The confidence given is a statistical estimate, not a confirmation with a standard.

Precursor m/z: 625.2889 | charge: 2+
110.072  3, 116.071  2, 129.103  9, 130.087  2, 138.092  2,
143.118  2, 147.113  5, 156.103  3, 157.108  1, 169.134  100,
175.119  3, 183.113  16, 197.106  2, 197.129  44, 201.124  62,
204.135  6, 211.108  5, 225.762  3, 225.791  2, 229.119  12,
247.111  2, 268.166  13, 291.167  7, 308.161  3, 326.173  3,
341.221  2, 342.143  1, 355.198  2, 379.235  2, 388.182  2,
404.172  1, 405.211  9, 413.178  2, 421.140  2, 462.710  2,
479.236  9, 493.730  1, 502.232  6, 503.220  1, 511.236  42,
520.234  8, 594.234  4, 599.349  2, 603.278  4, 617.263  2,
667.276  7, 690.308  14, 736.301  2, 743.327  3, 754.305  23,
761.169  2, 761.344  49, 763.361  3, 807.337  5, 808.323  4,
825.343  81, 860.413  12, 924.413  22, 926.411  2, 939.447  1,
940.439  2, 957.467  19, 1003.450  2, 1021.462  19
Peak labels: {"y1 +K": 147.113, "y2 +G": 204.135, "y3 +S": 291.167, "y4 +N": 405.211, "y5 +D": 520.234, "y6 +M(ox)": 667.276, "y7 +S": 754.305, "y8 +A": 825.343, "y8^2+": 413.178, "y9 +V": 924.413, "y9^2+": 462.710, "y10 +P": 1021.462, "y10^2+": 511.236, "b2 +EV": 229.119, "b3 +P": 326.173, "y1-H2O": 129.103, "y1-NH3": 130.087, "y4-NH3": 388.182, "y5-H2O": 502.232, "y6-CH4SO": 603.278, "y7-CH4SO": 690.308, "y7-H2O": 736.301, "y8-CH4SO": 761.344, "y8-H2O": 807.337, "y8-NH3": 808.323, "y8-H2O^2+": 404.172, "y9-CH4SO": 860.413, "y10-CH4SO": 957.467, "y10-H2O": 1003.450, "y10-CH4SO^2+": 479.236, "b2-H2O": 211.108, "b3-H2O": 308.161, "a2": 201.124, "int. VP-CO": 169.134, "int. VP": 197.129, "int. PVA": 268.166, "int. PVAS": 355.198, "int. ASM(ox)D": 421.140, "int. PVASM(ox)D": 617.263}
Likeliest peptide: EVPVASM(ox)DNSGK - very high, 99%
Chemical formula: C50H84N14O21S
Theoretical neutral mass: 1248.5656 Da
Precursor mass error: -1.9 ppm
Share of listed intensity explained: 90%
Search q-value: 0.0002
Measured neutral mass: 1248.563 Da
Residues the ladder does not order: E1-V2

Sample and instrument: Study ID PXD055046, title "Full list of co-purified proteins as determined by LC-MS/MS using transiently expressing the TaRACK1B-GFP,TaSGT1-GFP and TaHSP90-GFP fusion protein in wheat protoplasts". The analysed material came from Triticum aestivum. Protoplasts harvested 16 h after transfection, lysed, immunoprecipitated on beads, glycine elution; SDS lysis, overnight trypsin digestion, C18 desalting; nanoLC (Easy nLC) Q Exactive LC-MS/MS, data-dependent acquisition. Conditions of this sample: material: protoplasts; genotype: transient expression of TaSGT1-GFP; treatment: bait TaSGT1-GFP; time: 16 h after transfection; extract: immunoprecipitation eluate. The proteins underwent trypsin digestion. Fragmentation by HCD.